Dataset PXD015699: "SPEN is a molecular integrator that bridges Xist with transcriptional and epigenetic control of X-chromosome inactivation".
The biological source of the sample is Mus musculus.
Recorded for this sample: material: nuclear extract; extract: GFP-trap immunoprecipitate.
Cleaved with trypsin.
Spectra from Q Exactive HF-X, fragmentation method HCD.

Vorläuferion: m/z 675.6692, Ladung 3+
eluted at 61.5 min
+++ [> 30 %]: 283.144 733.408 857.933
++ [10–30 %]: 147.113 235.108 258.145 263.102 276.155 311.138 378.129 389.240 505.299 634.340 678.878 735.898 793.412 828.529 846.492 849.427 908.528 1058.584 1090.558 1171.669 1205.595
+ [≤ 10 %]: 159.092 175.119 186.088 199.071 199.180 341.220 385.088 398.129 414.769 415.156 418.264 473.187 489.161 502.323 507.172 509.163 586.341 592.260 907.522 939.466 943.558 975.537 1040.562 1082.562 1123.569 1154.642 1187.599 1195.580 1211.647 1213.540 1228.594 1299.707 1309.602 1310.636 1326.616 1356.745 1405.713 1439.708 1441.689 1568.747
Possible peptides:
  FYEDNGQLDDARVILEK [confident]
Theoretical neutral mass: 2023.9851 Da | Precursor mass error: +0.3 ppm | Matched intensity: 56% | From protein: Pre-mRNA-splicing factor SYF1 (Xab2, Q9DCD2) | Precursor neutral mass: 2023.986 Da | Stretches of unproven order: G6-Q7, A11-V13
Matched peaks: y1 (147.113) | internal GQ (186.088) | y2-H2O (258.145) | y2 (276.155) | a2 (283.144) | b2 (311.138) | y3 (389.240) | y7++ (414.769) | internal DNGQ (415.156) | y4 (502.323) | y10++ (586.341) | y12++ (678.878) | y13++ (735.898) | y14++ (793.412) | y7 (828.529) | y15-NH3++ (849.427) | y15++ (857.933) | y16++ (939.466) | y8 (943.558) | y9 (1058.584) | y10-NH3 (1154.642) | y10 (1171.669) | y12 (1356.745)